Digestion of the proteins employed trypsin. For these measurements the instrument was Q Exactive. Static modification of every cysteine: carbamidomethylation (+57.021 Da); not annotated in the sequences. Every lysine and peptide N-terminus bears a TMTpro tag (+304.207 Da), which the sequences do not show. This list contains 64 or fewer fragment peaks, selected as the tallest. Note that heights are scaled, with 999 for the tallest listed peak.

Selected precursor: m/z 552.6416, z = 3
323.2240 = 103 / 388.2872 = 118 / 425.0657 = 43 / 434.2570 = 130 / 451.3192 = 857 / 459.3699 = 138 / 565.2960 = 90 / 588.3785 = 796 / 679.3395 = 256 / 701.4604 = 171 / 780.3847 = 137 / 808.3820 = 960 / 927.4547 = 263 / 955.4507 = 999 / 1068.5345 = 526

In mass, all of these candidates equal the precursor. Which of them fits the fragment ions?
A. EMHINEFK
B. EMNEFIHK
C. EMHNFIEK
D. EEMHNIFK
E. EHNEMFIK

B. How many b and y ions does each candidate match? 3 for A, 9 for B, 3 for C, 2 for D and 2 for E.

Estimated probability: 0.99
Peak annotations: y1 (451.3192), y2 (588.3785), y3 (701.4604), b1 (434.2570), b2 (565.2960), b3 (679.3395), b4 (808.3820), b5 (955.4507), b6 (1068.5345), a4 (780.3847), a5 (927.4547)